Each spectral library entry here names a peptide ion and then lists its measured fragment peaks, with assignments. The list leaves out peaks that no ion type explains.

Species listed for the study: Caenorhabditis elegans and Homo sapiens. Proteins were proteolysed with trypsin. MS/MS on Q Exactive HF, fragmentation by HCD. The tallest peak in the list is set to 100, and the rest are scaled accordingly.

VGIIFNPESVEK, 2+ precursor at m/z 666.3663
(120.081) 100 "immonium F"
(147.113) 66 "y(1)"
(688.352) 59 "y(6)"
(270.182) 58 "b(3)"
(129.103) 58 "a(2)"
(949.464) 43 "y(8)"
(130.087) 34 "y(1)-NH3"
(802.395) 29 "y(7)"
(462.259) 23 "y(4)"
(1062.553) 22 "y(9)"
(102.056) 21 "immonium E"
(157.097) 19 "b(2)"
Estimated confidence: 0.99